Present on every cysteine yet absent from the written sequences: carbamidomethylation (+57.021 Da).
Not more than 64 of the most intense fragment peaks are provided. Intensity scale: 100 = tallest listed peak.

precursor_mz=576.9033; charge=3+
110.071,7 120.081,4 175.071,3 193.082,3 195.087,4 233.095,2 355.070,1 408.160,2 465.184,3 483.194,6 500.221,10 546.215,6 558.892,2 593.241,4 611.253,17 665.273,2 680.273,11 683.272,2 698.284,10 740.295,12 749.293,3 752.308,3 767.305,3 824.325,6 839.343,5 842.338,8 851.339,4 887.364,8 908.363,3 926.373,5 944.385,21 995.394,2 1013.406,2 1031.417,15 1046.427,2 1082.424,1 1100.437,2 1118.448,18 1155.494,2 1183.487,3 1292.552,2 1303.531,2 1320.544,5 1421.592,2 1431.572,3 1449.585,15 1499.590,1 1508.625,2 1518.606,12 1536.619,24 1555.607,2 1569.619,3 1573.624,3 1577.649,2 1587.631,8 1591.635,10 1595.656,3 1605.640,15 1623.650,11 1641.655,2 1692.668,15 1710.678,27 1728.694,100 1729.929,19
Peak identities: p at 1728.694 | y13-H2O at 1623.650 | y8-NH3^2+ at 483.194 | y13 at 1641.655
Rank 1: SWPDCTSAWM[+15.9949]CVGR
Assignment confidence: 0.60
Neutral mass: 1727.688 Da

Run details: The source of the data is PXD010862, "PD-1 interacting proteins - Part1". Sample from Mus musculus. Recorded for this sample: material: CD4+ effector T cells; extract: Strep-Tactin affinity purification of PD-1 complexes. Peptides were generated by digestion with trypsin. The data come from Orbitrap Fusion Lumos. Fragment m/z values are singly charged equivalents where a charge could be assigned, and as recorded otherwise.